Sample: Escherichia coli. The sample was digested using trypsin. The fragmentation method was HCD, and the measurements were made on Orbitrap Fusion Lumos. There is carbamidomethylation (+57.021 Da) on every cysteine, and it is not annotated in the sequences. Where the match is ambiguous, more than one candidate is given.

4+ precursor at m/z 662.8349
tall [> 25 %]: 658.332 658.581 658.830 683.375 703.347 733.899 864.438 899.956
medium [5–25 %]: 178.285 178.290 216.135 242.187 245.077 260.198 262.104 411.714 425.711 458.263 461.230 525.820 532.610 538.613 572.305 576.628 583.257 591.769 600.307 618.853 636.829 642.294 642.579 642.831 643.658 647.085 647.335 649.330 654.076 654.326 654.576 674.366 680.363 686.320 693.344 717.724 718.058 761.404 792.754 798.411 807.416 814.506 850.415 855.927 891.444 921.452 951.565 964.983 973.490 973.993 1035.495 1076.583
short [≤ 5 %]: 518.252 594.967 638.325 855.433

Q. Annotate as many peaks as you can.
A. 260.198 (y2 +LK); 814.506 (y7); 951.565 (y8 +H); 525.820 (y9^2 +V); 618.853 (y11^2 +GE); 683.375 (y12^2 +E); 733.899 (y13^2 +T); 807.416 (y14^2 +M[Oxidation]); 538.613 (y14^3); 864.438 (y15^2 +N); 576.628 (y15^3); 899.956 (y16^2 +A); 600.307 (y16^3); 973.490 (y17^2 +F); 649.330 (y17^3); 216.135 (b2 +SK); 458.263 (b4 +LE); 572.305 (b5 +N); 703.347 (b6 +M); 850.415 (b7 +F); 425.711 (b7^2); 921.452 (b8 +A); 461.230 (b8^2); 1035.495 (b9 +N); 518.252 (b9^2); 591.769 (b10^2 +M[Oxidation]); 642.294 (b11^2 +T); 242.187 (y2-H2O); 674.366 (y12-H2O^2); 798.411 (y14-H2O^2); 855.433 (y15-H2O^2); 855.927 (y15-NH3^2); 891.444 (y16-NH3^2); 964.983 (y17-NH3^2); 686.320 (b6-NH3); 583.257 (b10-NH3^2); 658.332 (parent-H2O^4); 658.581 (parent-NH3^4); 658.830 (parent-NH3^4+i); 973.993 (y17^2+i)

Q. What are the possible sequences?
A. SKLENMFANM[Oxidation]TEGEVHEVNIVLK
How sure: 0.99